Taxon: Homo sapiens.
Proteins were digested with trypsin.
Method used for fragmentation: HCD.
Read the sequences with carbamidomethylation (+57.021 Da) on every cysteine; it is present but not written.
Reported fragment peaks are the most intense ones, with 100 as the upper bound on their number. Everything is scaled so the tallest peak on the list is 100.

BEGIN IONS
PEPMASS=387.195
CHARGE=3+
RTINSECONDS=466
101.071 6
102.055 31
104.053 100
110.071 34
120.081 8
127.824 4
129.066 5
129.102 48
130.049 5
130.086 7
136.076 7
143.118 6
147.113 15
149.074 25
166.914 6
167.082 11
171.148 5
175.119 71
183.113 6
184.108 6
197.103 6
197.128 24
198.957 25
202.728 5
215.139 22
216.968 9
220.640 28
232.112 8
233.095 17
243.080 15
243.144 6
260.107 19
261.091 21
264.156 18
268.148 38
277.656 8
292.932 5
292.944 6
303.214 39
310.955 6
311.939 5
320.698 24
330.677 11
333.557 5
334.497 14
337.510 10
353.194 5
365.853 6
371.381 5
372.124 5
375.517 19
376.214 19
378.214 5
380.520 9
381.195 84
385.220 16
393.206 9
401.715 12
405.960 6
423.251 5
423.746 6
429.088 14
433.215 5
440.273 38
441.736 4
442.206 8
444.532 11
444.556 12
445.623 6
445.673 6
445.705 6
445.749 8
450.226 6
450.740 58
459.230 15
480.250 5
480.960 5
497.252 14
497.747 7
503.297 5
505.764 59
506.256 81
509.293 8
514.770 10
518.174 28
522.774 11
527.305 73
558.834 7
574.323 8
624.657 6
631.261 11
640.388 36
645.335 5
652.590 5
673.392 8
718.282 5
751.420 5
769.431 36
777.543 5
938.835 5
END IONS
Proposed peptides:
1. MQMELSHKR - confident
Theoretical neutral mass: 1158.5638 Da
Explained intensity: 58%
Bond coverage: 8 of 8
Species: Homo sapiens
Observed mass: 1158.563 Da
Order not fixed by the main ion series: none
Explained peaks: 104.053 Imm-M; 381.195 precursor-H2O+++; 506.256 y8-NH3++; 527.305 y4; 175.119 y1; 505.764 y8-H2O++; 450.740 y7++; 303.214 y2; 440.273 y3; 769.431 y6; 640.388 y5; 110.071 Imm-H; 102.055 Imm-E; 220.640 y3++; 320.698 y5++; 261.091 internal ME; 260.107 b2; 376.214 y6-H2O++; 264.156 y4++; 233.095 internal ME-CO; 385.220 y6++; 243.080 b2-NH3; 514.770 y8++; 509.293 y4-H2O; 232.112 a2; 101.071 Imm-Q; 353.194 internal SHK; 751.420 y6-H2O; 441.736 y7-H2O++